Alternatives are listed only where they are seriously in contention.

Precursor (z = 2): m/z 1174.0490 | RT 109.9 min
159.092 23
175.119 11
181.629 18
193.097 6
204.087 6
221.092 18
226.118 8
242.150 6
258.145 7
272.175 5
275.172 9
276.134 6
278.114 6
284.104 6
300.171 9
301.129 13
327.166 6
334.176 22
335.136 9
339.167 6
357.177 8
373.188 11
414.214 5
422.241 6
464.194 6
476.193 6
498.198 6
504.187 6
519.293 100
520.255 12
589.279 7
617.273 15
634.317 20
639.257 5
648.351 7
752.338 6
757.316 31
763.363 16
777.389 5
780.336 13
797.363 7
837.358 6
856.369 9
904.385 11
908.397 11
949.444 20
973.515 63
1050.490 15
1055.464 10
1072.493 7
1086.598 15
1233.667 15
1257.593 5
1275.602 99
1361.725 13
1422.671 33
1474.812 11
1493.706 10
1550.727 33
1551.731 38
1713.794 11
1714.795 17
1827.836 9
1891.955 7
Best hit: GYIWNYGAFPQTWEDPFQK [99%]
Formula: C114H147N25O30
Calculated mass: 2346.0746 Da
Error: +3.8 ppm
Explained intensity: 71%
Peak annotations: [(159.09, "imm W"), (193.10, "a2"), (221.09, "b2"), (226.12, "int PQ"), (258.15, "y2-NH3"), (272.18, "int IW-CO"), (275.17, "y2"), (276.13, "int FQ"), (278.11, "int NY"), (300.17, "int IW"), (301.13, "int WN"), (327.17, "int PQT"), (334.18, "b3"), (335.14, "int NYG"), (373.19, "int FPQ"), (414.21, "int IWN"), (422.24, "y3"), (464.19, "int WNY"), (519.29, "y4"), (520.26, "b4"), (617.27, "b5-NH3"), (634.32, "y5"), (757.32, "int PQTWED"), (763.36, "y6"), (780.34, "b6-NH3"), (797.36, "b6"), (837.36, "b7-NH3"), (908.40, "b8-NH3"), (949.44, "y7"), (1050.49, "y8"), (1055.46, "b9-NH3"), (1072.49, "b9"), (1257.59, "y10-H2O"), (1275.60, "y10"), (1422.67, "y11"), (1493.71, "y12"), (1550.73, "y13"), (1551.73, "y13 iso1"), (1827.84, "y15")]
Probable co-eluting peptide: QLDVSSNELQFLPVELC(cam)SLR, charge 2, m/z 1174.10; its peaks: y1 175.12, b2 242.15, b3 357.18, y5 648.35, y6 777.39, y8 973.52, y9 1086.60, y10 1233.67, y11 1361.73, y12 1474.81, y16 1891.96

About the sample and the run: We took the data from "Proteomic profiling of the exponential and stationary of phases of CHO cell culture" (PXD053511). Sample source (organism): Cricetulus griseus. Sample conditions: strain: CHO-K1GS (non-antibody producing); material: cell pellet; medium: CD FortiCHO with 4 mM L-glutamine; treatment: cycloheximide before harvest; dose: 100 µg/ml for 5 min; time: 96 h (exponential phase). Protein digestion was performed with trypsin. Which instrument and fragmentation? Orbitrap Eclipse and HCD.